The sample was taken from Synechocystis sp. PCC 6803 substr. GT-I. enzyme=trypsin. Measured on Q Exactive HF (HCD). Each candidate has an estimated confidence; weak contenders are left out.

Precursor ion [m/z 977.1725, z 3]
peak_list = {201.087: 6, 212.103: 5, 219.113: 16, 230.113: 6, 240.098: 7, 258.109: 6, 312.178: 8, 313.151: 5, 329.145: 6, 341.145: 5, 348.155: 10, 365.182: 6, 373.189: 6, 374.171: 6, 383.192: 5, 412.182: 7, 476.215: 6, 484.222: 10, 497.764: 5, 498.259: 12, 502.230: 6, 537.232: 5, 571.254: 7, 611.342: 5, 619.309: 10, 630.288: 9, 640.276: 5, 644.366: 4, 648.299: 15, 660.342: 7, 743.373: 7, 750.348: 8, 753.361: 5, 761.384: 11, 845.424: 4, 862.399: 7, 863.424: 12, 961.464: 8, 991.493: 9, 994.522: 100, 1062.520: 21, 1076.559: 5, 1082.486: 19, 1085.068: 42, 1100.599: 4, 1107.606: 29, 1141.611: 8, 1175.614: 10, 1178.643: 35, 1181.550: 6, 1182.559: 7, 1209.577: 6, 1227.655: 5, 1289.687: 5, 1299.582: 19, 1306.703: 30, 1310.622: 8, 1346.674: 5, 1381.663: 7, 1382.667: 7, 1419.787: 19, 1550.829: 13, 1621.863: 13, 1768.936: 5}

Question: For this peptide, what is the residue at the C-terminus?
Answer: Arginine (R)

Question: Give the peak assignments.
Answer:
312.178  y2
498.259  y3
611.342  y4
994.522  y8
497.764  y8 2+
1107.606  y9
1178.643  y10
1306.703  y11
1419.787  y12
1550.829  y13
1621.863  y14
1768.936  y15
1085.068  y19 2+
1141.611  y20 2+
1227.655  y22 2+
219.113  b2
348.155  b3
476.215  b4
648.299  b6
761.384  b7
1289.687  y11-NH3
1076.559  y19-NH3 2+
630.288  b6-H2O
743.373  b7-H2O
201.087  internal AE
212.103  internal PN
230.113  internal QT
240.098  internal EQ-H2O
258.109  internal EQ
313.151  internal PNT
329.145  internal AEQ
373.189  internal MLQ
619.309  internal PTTTFA

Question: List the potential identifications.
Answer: FAEQTAIPTTTFAMLQALPNTALWHR - secure